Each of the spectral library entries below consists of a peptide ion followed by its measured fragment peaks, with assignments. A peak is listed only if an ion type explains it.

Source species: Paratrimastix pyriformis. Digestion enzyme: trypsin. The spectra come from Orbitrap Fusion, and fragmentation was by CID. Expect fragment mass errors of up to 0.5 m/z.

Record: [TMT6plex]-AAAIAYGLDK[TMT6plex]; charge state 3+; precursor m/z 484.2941
302.78, 142 (y3^2)
314.25, 73 (b5^2)
331.24, 139 (y4^2)
376.30, 398 (y1)
377.21, 68 (y1 M+1)
395.70, 280 (b6^2)
412.81, 296 (y5^2)
424.28, 1000 (b7^2)
443.22, 40 (b3)
448.40, 45 (y6^2)
473.32, 80 (y2-H2O)
491.30, 798 (y2)
492.35, 94 (y2 M+1)
538.42, 165 (b4-H2O or b9^2)
556.36, 101 (b4)
586.41, 20 (y3-H2O)
604.42, 160 (y3)
627.38, 438 (b5)
661.40, 296 (y4)
662.39, 41 (y4 M+1)
790.49, 164 (b6)
791.69, 27 (b6 M+1)
824.42, 40 (y5)
847.51, 607 (b7)
Assignment confidence: high

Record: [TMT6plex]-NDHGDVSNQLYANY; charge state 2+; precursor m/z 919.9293
296.22, 33 (y2)
459.17, 68 (b2)
530.21, 47 (y4)
596.24, 82 (b3)
597.35, 32 (b3 M+1)
598.66, 236 (b9^2)
643.39, 34 (y5)
655.60, 971 (b10^2)
737.15, 1000 (b11^2)
768.35, 104 (b5)
769.44, 62 (b5 M+1)
771.37, 24 (y6)
772.71, 828 (b12^2)
867.36, 139 (b6)
911.71, 337 (precursor-NH3^2)
936.46, 35 (b7-H2O)
937.35, 36 (b7-NH3)
1068.48, 63 (b8)
1196.65, 76 (b9)
1309.79, 151 (b10)
1472.76, 27 (b11)
Assignment confidence: high